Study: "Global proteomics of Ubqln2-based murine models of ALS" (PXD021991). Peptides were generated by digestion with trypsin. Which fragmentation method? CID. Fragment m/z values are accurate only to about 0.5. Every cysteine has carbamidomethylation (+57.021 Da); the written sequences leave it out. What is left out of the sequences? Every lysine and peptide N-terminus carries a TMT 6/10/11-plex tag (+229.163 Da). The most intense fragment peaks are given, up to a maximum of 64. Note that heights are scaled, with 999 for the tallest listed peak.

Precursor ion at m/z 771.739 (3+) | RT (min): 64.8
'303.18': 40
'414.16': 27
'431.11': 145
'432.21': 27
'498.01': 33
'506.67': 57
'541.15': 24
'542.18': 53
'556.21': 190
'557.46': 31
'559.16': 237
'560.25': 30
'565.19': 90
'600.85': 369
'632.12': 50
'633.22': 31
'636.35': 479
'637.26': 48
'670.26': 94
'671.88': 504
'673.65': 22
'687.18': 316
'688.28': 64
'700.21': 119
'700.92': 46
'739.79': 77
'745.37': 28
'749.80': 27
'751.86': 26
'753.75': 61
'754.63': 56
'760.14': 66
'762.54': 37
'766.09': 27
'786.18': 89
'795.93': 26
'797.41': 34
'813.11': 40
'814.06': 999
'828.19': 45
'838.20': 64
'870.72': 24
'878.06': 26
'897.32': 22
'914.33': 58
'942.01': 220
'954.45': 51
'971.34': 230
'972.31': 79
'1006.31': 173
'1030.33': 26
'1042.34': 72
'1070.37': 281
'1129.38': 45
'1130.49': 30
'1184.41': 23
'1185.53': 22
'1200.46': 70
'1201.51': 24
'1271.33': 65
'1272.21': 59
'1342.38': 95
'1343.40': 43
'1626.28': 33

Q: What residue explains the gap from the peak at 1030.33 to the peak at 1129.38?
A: The gap equals 99.05 and corresponds to valine (V), which has a residue mass of 99.07.

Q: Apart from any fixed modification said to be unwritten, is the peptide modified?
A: No, nothing to report.

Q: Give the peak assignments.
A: 431.11 = y3 +QQR, 559.16 = y4 +Q, 687.18 = y5 +Q, 786.18 = y6 +V, 914.33 = y7 +Q, 971.34 = y8 +G, 1042.34 = y9 +A, 1184.41 = y11 +AA, 632.12 = b4, 828.19 = b6 +PV, 1030.33 = b8 +TT, 1129.38 = b9 +V, 565.19 = b9++, 1200.46 = b10 +A, 600.85 = b10++, 636.35 = b11++ +A, 1342.38 = b12 +A, 671.88 = b12++, 700.21 = b13++ +G, 814.06 = b15++ +QV, 942.01 = b17++ +QQ, 1006.31 = b18++ +Q, 1070.37 = b19++ +Q, 541.15 = y4-H2O, 542.18 = y4-NH3, 670.26 = y5-NH3, 897.32 = y7-NH3, 432.21 = y3 iso1, 560.25 = y4 iso1, 688.28 = y5 iso1, 972.31 = y8 iso1, 1130.49 = b9 iso1, 1201.51 = b10 iso1, 1343.40 = b12 iso1

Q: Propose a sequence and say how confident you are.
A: EDSAPVTTVAAAGQVQQQQR
Est. probability: 99%

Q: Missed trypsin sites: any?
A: No site was missed.

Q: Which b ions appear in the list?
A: b4, b6, b8, b9, b10, b11, b12, b13, b15, b17, b18 and b19.

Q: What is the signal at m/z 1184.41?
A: What appears at m/z 1184.41 is y11, namely the last 11 residues (AAAGQVQQQQR), charge 1+.

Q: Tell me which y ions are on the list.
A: y3, y4, y5, y6, y7, y8, y9 and y11.